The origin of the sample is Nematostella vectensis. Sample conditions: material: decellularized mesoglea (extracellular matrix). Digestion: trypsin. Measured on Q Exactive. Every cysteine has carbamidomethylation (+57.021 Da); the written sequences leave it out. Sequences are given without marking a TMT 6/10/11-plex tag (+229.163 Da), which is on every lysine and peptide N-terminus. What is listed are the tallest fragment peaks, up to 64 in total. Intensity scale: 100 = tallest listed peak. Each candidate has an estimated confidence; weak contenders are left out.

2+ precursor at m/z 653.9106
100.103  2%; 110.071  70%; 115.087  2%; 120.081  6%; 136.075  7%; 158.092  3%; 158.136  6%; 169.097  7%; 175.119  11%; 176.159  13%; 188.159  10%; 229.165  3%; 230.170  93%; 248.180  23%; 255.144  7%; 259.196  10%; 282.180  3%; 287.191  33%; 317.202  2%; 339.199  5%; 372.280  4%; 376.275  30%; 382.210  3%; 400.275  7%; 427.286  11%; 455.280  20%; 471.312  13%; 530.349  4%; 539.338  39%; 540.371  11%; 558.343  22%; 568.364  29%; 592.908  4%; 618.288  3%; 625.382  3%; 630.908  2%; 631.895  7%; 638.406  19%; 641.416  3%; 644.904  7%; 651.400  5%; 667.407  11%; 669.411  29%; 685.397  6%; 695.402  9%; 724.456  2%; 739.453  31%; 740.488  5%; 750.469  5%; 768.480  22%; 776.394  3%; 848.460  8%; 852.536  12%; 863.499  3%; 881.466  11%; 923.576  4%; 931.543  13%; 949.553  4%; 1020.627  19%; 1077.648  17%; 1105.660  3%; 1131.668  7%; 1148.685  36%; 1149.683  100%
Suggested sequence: GPALTVYK, probability 99%
Molecular formula: C56[13C]8H105N11[15N]2O15
Calculated monoisotopic mass: 1305.8062 Da
Error: +0.3 ppm
Explained intensity: 50%
From protein: Cullin-1 (NEMVEDRAFT_v1g189228, A7SFF7)
Residues: 216-223
Protein's organism: Nematostella vectensis
Neutral mass: 1305.807 Da
Assignments: 376.28 y1, 539.34 y2, 638.41 y3, 739.45 y4, 852.54 y5, 923.58 y6, 1020.63 y7, 287.19 b1, 455.28 b3, 568.36 b4, 669.41 b5, 768.48 b6, 931.54 b7, 651.40 b5-H2O, 750.47 b6-H2O, 259.20 a1, 427.29 a3, 540.37 a4, 641.42 a5, 740.49 a6, 644.90 precursor-H2O(2+), 282.18 int. PAL, 136.08 Y immonium, 230.17 tag ion